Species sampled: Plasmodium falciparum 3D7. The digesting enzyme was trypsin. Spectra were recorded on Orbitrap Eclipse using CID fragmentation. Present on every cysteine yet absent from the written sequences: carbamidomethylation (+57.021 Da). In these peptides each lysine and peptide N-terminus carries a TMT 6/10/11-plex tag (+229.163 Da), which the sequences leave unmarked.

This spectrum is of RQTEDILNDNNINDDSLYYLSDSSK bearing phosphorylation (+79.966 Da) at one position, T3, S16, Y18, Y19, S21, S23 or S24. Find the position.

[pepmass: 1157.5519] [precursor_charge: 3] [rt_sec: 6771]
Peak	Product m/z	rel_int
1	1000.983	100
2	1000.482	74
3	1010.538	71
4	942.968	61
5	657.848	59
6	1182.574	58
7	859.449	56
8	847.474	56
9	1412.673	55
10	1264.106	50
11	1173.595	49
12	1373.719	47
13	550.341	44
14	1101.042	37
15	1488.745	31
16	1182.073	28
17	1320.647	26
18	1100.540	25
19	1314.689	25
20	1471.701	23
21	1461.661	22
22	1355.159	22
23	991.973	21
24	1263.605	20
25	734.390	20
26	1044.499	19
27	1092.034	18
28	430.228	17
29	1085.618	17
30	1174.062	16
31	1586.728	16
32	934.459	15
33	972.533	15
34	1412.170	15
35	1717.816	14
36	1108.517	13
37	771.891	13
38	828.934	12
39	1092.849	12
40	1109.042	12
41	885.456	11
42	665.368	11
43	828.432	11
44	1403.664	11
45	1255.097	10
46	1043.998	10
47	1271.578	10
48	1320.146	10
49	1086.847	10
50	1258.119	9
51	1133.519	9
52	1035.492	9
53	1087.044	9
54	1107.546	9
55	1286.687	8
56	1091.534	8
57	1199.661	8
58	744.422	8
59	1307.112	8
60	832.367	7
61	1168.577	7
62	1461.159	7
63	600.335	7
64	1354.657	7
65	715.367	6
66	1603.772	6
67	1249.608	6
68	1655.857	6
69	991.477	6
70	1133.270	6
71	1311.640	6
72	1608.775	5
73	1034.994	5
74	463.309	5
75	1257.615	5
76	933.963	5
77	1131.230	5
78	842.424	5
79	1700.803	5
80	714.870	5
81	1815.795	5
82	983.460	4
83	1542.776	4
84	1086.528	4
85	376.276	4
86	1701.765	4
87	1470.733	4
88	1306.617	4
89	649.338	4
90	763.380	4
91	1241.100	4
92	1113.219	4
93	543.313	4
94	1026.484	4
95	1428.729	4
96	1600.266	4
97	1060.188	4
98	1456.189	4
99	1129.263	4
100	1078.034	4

Fits S21, not Y19: y5 at 832.367, b19++ at 1263.605 and b20++ at 1320.146. What is seen for y3 at 550.341, y4 at 665.368 and b22++ at 1461.159 fits S21 and does not fit S23. y7 at 1108.517, b18++ at 1182.073 and b19++ at 1263.605 can be explained by S21 but not by Y18. The site turns out to be S21: RQTEDILNDNNINDDSLYYLS(ph)DSSK.

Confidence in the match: 99%
Interpreted peaks:
376.276,y1
430.228,b5++
463.309,y2
543.313,b7++
550.341,y3
600.335,b8++
649.338,b9-NH3++
657.848,b9++
665.368,y4
714.870,b10++
715.367,b10++ iso1
734.390,y5-H3PO4
744.422,b4
763.380,b11-NH3++
771.891,b11++
828.432,b12++
828.934,b12++ iso1
832.367,y5
842.424,b5-NH3
847.474,y6-H3PO4
859.449,b5
885.456,b13++
933.963,b14-H2O++
934.459,b14-NH3++
942.968,b14++
972.533,b6
991.477,b15-H2O++
991.973,b15-NH3++
1000.482,b15++
1000.983,b15++ iso1
1010.538,y7-H3PO4
1034.994,b16-H2O++
1035.492,b16-NH3++
1043.998,b16++
1044.499,b16++ iso1
1085.618,b7
1091.534,b17-H2O++
1092.034,b17-NH3++
1100.540,b17++
1101.042,b17++ iso1
1108.517,y7
1173.595,y8-H3PO4
1182.073,b18++
1182.574,b18++ iso1
1199.661,b8
1255.097,b19-NH3++
1257.615,y20-H3PO4++
1258.119,y20-H3PO4++ iso1
1263.605,b19++
1264.106,b19++ iso1
1271.578,y8
1286.687,y9-H3PO4
1306.617,y20++
1307.112,y20++ iso1
1311.640,b20-NH3++
1314.689,b9
1320.146,b20++
1320.647,b20++ iso1
1354.657,b21-H3PO4++
1373.719,y10-H3PO4
1412.170,b22-H3PO4++
1428.729,b10
1461.159,b22++
1461.661,b22++ iso1
1471.701,y10
1488.745,y11-H3PO4
1542.776,b11
1586.728,y11
1603.772,y12-H3PO4
1655.857,b12
1701.765,y12
1717.816,y13-H3PO4
1815.795,y13